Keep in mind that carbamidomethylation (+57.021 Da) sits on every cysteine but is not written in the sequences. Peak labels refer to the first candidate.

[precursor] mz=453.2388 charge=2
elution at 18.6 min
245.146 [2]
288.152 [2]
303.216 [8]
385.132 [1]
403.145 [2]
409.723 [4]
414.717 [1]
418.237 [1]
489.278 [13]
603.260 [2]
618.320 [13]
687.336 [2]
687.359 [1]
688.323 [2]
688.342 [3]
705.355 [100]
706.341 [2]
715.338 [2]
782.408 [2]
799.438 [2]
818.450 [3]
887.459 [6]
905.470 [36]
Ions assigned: 705.355 is y6 | 905.470 is precursor | 489.278 is y4 | 618.320 is y5 | 303.216 is y2 | 409.723 is y7²⁺ | 818.450 is y7 | 688.323 is y6-NH3 | 687.336 is y6-H2O | 288.152 is b3 | 603.260 is b6 | 403.145 is internal-SEAD | 245.146 is y4²⁺ | 418.237 is y3
Best match: SLSEADKR [near certain]
Molecular formula: C36H64N12O15
Theoretical neutral mass: 904.4614 Da
Cleavages seen: 6 of 7
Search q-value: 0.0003
Residues whose order the peaks leave open: K7-R8

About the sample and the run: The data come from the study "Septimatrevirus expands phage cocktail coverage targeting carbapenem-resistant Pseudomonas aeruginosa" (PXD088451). The proteins underwent trypsin digestion. Data acquired on timsTOF HT.